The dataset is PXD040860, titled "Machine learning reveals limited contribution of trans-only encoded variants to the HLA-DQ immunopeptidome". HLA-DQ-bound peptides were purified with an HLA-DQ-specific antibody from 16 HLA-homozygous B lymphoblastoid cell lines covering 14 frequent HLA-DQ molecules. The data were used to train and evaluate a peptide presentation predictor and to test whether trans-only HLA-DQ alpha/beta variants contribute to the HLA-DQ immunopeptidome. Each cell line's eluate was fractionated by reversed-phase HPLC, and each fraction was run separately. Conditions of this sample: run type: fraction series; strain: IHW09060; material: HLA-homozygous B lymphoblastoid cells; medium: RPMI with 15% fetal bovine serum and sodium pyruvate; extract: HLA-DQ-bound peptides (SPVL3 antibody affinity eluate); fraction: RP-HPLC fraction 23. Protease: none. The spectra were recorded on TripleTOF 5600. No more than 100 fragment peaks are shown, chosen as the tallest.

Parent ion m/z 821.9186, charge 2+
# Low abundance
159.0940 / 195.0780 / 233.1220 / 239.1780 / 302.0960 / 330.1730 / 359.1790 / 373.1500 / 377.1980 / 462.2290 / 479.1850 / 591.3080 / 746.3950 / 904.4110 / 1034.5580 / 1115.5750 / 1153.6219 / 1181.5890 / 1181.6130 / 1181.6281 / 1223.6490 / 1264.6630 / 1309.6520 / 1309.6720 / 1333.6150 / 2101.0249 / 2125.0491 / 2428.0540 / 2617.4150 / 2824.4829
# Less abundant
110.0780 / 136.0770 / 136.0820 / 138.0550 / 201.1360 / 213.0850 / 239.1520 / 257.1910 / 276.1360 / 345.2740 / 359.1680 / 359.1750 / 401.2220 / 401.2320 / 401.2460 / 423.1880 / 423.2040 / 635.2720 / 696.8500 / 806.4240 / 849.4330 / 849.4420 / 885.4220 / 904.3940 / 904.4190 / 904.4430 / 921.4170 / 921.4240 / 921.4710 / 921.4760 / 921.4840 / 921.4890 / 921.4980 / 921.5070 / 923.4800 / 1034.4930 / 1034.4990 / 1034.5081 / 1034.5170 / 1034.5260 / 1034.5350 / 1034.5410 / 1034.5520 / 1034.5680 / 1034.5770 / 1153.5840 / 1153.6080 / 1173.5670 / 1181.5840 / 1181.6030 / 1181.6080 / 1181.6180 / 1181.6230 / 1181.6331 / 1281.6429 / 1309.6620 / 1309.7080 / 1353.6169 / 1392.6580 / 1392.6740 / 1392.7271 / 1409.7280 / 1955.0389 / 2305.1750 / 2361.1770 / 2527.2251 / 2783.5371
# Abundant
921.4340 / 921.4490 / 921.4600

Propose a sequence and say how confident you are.
* RYGINTTDIFQTVD, 0.99

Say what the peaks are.
mz,ion
233.1220,y2
462.2290,y4
1153.5840,y10
377.1980,b3
806.4240,b7
921.4490,b8
1034.5260,b9
1181.5890,b10
591.3080,b10++
1309.6520,b11
921.4170,y8-NH3
359.1790,b3-H2O
904.4190,b8-NH3
1392.6740,b12-H2O
696.8500,b12-H2O++
746.3950,b13-H2O++
1153.6080,a10
136.0770,imm(Y)

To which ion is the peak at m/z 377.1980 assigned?
The peak at m/z 377.1980 belongs to b3, i.e. the first 3 residues (RYG), charge 1+.

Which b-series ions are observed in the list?
b3, b7, b8, b9, b10 and b11.

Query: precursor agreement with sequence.
Since the calculated m/z is 821.9072, the error works out to +13.9 ppm.

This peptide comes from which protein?
Transgelin-2 (TAGLN2, P37802), residues 102 to 115.